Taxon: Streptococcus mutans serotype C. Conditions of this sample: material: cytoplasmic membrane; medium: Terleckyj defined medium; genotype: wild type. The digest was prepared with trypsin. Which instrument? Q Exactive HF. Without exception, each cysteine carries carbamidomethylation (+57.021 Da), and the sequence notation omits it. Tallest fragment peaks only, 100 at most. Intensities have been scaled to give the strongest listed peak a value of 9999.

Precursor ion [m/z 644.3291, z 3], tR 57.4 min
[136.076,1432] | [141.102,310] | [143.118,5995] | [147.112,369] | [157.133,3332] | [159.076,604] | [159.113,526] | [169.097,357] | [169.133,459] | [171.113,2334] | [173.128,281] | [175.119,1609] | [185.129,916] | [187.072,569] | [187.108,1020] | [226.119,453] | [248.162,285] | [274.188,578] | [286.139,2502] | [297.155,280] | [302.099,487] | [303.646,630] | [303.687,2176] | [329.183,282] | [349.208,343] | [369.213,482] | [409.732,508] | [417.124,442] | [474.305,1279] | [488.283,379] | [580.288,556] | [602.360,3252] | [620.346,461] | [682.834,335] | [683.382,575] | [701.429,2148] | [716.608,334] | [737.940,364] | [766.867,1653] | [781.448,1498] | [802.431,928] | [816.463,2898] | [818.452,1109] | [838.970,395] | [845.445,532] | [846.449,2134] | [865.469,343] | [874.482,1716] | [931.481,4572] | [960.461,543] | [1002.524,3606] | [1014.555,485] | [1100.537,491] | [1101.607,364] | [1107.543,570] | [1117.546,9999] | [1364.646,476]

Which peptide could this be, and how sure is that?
{"VEMQRAVDADDVQSLVR": "99%"}

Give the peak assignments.
143.118 internal AV-CO | 159.076 internal DA-CO | 171.113 internal AV | 175.119 y1 | 187.072 internal DA | 274.188 y2 | 286.139 internal AVD | 302.099 internal DAD | 329.183 internal QSL | 417.124 internal DADD | 474.305 y4 | 602.360 y5 | 701.429 y6 | 816.463 y7 | 931.481 y8 | 1002.524 y9 | 1117.546 y10

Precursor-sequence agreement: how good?
Calculated m/z: 644.3266; error: +4.0 ppm.

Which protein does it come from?
Trans-2-decenoyl-[acyl-carrier-protein] isomerase (fabM, Q8DSN0), residues 68 to 84.

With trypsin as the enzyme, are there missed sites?
1 found, after R5.

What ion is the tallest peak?
m/z 1117.546, ion y10, the last 10 residues (DADDVQSLVR), charge 1+.